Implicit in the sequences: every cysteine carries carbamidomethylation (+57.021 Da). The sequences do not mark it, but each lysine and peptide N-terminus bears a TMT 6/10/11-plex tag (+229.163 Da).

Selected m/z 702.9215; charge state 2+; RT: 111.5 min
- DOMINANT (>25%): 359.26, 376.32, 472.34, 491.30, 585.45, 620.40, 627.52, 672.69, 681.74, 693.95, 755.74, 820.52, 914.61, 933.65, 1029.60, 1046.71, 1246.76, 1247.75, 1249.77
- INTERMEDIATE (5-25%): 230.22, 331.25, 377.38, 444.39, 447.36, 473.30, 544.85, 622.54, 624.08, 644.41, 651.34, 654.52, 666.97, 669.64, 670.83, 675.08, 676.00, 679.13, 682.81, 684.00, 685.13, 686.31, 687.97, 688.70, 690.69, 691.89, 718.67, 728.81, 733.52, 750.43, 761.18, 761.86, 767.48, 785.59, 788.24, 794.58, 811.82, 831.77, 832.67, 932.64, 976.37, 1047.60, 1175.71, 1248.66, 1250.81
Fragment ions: a1+ at 331.25, b1+ at 359.26, y1+ at 376.32, y1+ isotope at 377.38, a2+ at 444.39, b2+ at 472.34, y2+ at 491.30, b3+ at 585.45, y3+ at 620.40, b4-H2O+ at 654.52, p-H2O++ at 693.95, y4+ at 733.52, b5-H2O+ at 767.48, b5+ at 785.59, y5+ at 820.52, b6+ at 914.61, y6+ at 933.65, b7+ at 1029.60, y7+ at 1046.71, y7+ isotope at 1047.60
Putative IDs:
* EILSLEDK, probability 0.99
Chemical formula: C57[13C]8H111N11[15N]2O20
Theoretical neutral mass: 1403.8277 Da
Cleavages seen: 7 of 7
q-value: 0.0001
Source protein: Histone-lysine N-methyltransferase SETDB2 (SETDB2, Q96T68)
Neutral mass: 1403.828 Da
Order taken from the database: none

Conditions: Organism of origin: Homo sapiens. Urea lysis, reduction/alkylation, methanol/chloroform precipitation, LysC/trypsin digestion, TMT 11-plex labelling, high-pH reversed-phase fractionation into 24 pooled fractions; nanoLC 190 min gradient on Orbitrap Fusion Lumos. Digested with trypsin. Note that the data were acquired on Orbitrap Fusion Lumos with CID fragmentation. MS2 resolution: low (0.5 m/z tolerance).